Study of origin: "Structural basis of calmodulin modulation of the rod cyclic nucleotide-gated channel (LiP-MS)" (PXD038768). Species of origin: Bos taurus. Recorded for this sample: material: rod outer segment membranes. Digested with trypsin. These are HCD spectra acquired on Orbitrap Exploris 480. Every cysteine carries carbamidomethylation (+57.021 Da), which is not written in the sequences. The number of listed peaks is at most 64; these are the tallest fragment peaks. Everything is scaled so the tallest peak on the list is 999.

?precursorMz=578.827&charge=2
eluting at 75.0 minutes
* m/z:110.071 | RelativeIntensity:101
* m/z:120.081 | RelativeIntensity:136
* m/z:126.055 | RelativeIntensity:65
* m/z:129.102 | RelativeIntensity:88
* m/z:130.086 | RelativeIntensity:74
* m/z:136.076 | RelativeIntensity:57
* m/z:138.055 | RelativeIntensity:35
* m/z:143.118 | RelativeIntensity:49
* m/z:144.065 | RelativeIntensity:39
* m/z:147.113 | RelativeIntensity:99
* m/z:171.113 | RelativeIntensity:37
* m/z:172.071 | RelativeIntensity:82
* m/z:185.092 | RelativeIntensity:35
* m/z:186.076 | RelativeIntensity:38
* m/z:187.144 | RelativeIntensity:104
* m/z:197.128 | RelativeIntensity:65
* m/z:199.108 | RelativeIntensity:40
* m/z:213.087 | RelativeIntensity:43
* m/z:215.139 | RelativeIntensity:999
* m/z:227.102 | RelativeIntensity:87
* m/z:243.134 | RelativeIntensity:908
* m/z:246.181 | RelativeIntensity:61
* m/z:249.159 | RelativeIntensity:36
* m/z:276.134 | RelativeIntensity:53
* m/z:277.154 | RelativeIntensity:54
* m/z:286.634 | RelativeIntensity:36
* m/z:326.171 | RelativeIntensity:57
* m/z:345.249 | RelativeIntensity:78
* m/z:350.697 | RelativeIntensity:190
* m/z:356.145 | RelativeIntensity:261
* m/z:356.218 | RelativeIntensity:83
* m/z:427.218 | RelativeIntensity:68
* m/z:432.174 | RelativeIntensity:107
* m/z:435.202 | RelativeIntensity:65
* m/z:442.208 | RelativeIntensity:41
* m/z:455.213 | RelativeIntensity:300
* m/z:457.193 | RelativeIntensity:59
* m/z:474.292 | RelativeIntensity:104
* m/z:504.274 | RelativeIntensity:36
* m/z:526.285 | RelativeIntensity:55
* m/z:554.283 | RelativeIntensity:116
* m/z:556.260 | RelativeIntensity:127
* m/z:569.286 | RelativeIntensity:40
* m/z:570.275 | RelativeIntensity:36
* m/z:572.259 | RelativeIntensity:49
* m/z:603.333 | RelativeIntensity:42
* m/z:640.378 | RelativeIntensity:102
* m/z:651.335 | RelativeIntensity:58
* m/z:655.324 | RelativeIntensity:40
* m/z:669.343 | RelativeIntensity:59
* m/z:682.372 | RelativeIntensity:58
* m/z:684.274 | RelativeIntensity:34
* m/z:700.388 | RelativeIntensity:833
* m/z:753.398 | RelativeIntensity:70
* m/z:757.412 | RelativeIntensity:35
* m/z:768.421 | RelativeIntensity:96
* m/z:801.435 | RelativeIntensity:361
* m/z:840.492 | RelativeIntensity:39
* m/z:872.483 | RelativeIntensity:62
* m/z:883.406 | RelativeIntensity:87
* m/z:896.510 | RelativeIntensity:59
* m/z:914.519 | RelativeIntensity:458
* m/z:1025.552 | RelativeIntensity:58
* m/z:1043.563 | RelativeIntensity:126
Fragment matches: 147.113 (y1), 246.181 (y2), 345.249 (y3), 474.292 (y4), 603.333 (y5), 700.388 (y6), 350.697 (y6^2), 801.435 (y7), 914.519 (y8), 1043.563 (y9), 243.134 (b2), 356.218 (b3), 129.102 (y1-H2O), 130.086 (y1-NH3), 682.372 (y6-H2O), 896.510 (y8-H2O), 1025.552 (y9-H2O), 215.139 (a2), 171.113 (internal TP-CO), 199.108 (internal TP), 227.102 (internal PE), 356.145 (internal PEE), 455.213 (internal PEEV), 457.193 (internal TPEE), 554.283 (internal PEEVV)
Peptide matches:
* LELTPEEVVK	secure, 99%
Protein match: Retinal guanylyl cyclase 1 (GUCY2D, P55203)
Residues: 754-763
Observed mass: 1155.639 Da
Order taken from the database: none